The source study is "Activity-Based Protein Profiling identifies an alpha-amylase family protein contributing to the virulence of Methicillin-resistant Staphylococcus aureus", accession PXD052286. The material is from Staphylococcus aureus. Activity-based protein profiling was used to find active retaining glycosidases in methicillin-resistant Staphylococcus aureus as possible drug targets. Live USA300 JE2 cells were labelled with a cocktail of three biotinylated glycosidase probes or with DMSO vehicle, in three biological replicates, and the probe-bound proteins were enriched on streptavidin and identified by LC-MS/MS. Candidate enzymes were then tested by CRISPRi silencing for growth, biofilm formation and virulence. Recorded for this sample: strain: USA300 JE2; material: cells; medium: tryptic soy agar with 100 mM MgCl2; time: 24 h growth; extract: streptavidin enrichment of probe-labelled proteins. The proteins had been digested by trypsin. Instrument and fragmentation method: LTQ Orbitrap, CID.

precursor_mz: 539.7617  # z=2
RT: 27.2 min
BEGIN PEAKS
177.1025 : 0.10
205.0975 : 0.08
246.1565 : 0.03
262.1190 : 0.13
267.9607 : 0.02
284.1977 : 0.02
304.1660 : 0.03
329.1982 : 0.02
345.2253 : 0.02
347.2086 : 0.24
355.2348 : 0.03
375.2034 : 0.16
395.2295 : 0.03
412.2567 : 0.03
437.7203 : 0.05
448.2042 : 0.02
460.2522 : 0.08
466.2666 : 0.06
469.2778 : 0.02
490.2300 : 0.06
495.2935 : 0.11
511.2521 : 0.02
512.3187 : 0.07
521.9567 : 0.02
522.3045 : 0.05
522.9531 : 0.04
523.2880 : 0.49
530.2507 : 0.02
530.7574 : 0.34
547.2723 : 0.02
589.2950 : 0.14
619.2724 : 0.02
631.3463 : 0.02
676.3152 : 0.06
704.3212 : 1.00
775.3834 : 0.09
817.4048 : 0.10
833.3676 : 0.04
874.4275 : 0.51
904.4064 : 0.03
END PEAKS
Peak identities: 246.1565 = y2, 345.2253 = y3, 460.2522 = y4, 589.2950 = y5, 704.3212 = y6, 817.4048 = y7, 874.4275 = y8, 437.7203 = y8^2, 511.2521 = y9^2, 205.0975 = b2, 262.1190 = b3, 375.2034 = b4, 490.2300 = b5, 619.2724 = b6, 833.3676 = b8, 904.4064 = b9, 177.1025 = a2, 347.2086 = a4, 530.7574 = prec-18^2
Top candidate: GFGIDEDVAR
Confidence in the match: 99%
Elemental formula: C46H71N13O17
Monoisotopic mass: 1077.5091 Da
Explained intensity: 71%
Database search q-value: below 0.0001
Neutral mass: 1077.509 Da
Residues whose order the peaks leave open: none